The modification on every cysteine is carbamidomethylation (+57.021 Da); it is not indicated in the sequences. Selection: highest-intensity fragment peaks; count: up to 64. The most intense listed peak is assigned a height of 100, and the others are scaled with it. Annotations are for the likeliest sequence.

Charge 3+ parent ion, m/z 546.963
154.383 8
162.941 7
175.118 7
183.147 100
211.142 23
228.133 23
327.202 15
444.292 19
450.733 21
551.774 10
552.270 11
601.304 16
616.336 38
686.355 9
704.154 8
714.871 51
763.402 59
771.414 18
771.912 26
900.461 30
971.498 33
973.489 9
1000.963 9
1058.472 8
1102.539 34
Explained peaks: 175.118 -> y(1), 183.147 -> a(2), 211.142 -> b(2), 228.133 -> int. LGG, 327.202 -> int. GGIV, 444.292 -> y(4), 450.733 -> y(8)++, 551.774 -> y(10)++, 552.270 -> y(10)++ 13C, 601.304 -> y(11)++, 616.336 -> y(6), 686.355 -> y(13)++, 714.871 -> y(14)++, 763.402 -> y(7), 771.414 -> y(15)++, 771.912 -> y(15)++ 13C, 900.461 -> y(8), 971.498 -> y(9), 1102.539 -> y(10)
ID: PLGGIVMAHFGDLVGR
Reliability: very strong
Could also be: -
Mods: none
Molecular formula: C74H119N21O19S
Matched intensity: 92%
Bonds covered: 11 of 15

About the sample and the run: Proteolysis: trypsin. MS instrument: Orbitrap Exploris 480 | fragmentation: HCD.